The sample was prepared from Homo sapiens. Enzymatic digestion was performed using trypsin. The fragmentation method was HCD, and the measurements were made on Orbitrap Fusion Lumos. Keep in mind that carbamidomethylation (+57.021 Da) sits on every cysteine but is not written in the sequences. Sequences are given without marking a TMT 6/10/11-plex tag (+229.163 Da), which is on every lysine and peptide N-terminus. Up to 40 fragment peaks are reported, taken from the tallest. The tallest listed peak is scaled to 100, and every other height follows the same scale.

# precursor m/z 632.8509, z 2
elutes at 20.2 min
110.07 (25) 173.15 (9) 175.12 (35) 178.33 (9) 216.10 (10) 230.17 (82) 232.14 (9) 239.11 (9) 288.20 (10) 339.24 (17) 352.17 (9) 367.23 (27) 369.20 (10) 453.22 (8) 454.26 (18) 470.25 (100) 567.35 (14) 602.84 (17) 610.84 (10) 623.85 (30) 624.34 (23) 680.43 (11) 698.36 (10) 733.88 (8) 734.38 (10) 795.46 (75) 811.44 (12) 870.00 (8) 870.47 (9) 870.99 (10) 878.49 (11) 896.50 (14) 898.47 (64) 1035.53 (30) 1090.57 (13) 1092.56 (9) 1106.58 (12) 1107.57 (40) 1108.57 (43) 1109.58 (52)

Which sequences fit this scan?
HSILDTHGR
Certainty: very strong, 99%

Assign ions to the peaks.
- 175.12: y1
- 232.14: y2
- 369.20: y3
- 470.25: y4
- 698.36: y6
- 811.44: y7
- 898.47: y8
- 367.23: b1
- 454.26: b2
- 567.35: b3
- 680.43: b4
- 795.46: b5
- 896.50: b6
- 352.17: y3-NH3
- 453.22: y4-NH3
- 878.49: b6-H2O
- 339.24: a1
- 623.85: parent-H2O^2
- 624.34: parent-NH3^2
- 239.11: int TH
- 110.07: imm(H)
- 230.17: cleaved tag

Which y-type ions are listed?
y1, y2, y3, y4, y6, y7 and y8.